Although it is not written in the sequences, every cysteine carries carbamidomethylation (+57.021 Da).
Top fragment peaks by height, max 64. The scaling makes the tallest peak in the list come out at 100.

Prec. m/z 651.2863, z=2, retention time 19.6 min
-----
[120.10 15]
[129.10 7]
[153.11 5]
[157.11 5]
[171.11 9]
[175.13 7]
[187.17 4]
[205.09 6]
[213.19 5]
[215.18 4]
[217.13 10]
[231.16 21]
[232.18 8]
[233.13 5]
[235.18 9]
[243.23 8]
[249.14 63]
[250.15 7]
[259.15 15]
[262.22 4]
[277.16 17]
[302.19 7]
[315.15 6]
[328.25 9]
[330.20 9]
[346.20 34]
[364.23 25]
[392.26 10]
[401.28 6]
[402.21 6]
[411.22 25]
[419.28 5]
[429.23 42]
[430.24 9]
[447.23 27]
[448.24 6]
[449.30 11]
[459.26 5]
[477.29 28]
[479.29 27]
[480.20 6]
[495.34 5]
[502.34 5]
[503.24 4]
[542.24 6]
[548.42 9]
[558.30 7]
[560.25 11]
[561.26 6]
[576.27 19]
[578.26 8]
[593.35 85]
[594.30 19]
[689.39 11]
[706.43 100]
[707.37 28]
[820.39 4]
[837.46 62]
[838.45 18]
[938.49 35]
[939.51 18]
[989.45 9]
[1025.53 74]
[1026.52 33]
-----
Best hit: EFSTMLNSCGR
Chance of being right: 0.99
Mods: only the fixed ones
Calculated monoisotopic mass: 1300.5540 Da
Explained intensity: 70%
Cleavages seen: 9 of 10
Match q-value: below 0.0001
Protein match: Phosphoesterase DHHA1 (Nmar_1509, A9A4V1)
Observed mass: 1300.558 Da
Order not shown by the fragments: E1-F2
Fragment matches: {"y1": 175.13, "y2": 232.18, "y3": 392.26, "y4": 479.29, "y5": 593.35, "y6": 706.43, "y7": 837.46, "y7²⁺": 419.28, "y8": 938.49, "y9": 1025.53, "b2": 277.16, "b3": 364.23, "y1-H2O": 157.11, "y2-NH3": 215.18, "y5-NH3": 576.27, "y6-NH3": 689.39, "y7-NH3": 820.39, "b2-H2O": 259.15, "b3-H2O": 346.20, "b4-H2O": 447.23, "b5-H2O": 578.26, "a2": 249.14, "Imm-F": 120.10, "y4 iso1": 480.20, "y5 iso1": 594.30, "y6 iso1": 707.37, "y7 iso1": 838.45, "y8 iso1": 939.51, "y9 iso1": 1026.52}

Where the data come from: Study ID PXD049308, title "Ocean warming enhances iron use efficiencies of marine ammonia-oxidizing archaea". Source species: Nitrosopumilus maritimus SCM1. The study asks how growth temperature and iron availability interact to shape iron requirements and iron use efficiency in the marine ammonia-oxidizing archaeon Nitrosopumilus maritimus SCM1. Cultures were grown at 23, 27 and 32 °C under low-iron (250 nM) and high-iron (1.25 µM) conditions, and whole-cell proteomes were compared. Sample details: strain: SCM1; material: whole cells; medium: trace metal clean medium with 1 mM ammonia. The proteins were cleaved with trypsin. The data come from Orbitrap Fusion. MS2 resolution: low (0.5 m/z tolerance).